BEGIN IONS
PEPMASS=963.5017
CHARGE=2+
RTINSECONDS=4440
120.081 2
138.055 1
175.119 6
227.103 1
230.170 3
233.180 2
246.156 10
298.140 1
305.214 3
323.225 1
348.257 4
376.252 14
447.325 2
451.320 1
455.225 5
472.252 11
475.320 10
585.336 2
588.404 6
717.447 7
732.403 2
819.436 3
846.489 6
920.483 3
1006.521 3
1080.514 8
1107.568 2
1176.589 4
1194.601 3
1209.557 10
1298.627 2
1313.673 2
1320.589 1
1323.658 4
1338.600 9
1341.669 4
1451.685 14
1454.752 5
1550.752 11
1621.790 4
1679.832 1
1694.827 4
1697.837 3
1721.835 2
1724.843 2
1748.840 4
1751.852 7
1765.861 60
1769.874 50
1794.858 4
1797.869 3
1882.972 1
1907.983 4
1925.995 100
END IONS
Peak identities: 175.119 -> y1 +R; 246.156 -> y2 +A; 472.252 -> y4 +PE; 585.336 -> y5 +I; 732.403 -> y6 +F; 819.436 -> y7 +S; 920.483 -> y8 +T; 1080.514 -> y9 +C[Carbamidomethyl]; 1209.557 -> y10 +E; 1338.600 -> y11 +E; 1451.685 -> y12 +L; 1550.752 -> y13 +V; 376.252 -> b1 +[TMTpro]-A; 475.320 -> b2 +V; 588.404 -> b3 +L; 717.447 -> b4 +E; 846.489 -> b5 +E; 1006.521 -> b6 +C[Carbamidomethyl]; 1107.568 -> b7 +T; 1194.601 -> b8 +S; 1341.669 -> b9 +F; 1454.752 -> b10 +I; 455.225 -> y4-NH3; 1320.589 -> y11-H2O; 1176.589 -> b8-H2O; 1323.658 -> b9-H2O; 348.257 -> a1; 447.325 -> a2; 1313.673 -> a9; 1925.995 -> p; 227.103 -> int. PE; 298.140 -> int. PEA; 120.081 -> immonium F; 305.214 -> whole tag
Leading candidate: [TMTpro]-AVLEEC[Carbamidomethyl]TSFIPEAR (near certain)
Elemental formula: C78[13C]7H137N19[15N]2O27S
Error: -0.0 ppm
Protein match: UMP-CMP kinase 2, mitochondrial (Cmpk2, D3ZC63)
Location: 221-234
Precursor neutral mass: 1924.989 Da

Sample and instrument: Sample species: Rattus norvegicus. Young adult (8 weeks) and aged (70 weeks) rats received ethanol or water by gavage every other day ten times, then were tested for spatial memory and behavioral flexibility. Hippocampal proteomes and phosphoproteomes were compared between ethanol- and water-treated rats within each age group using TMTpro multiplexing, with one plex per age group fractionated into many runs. The sample was digested using trypsin. Which instrument? Q Exactive HF.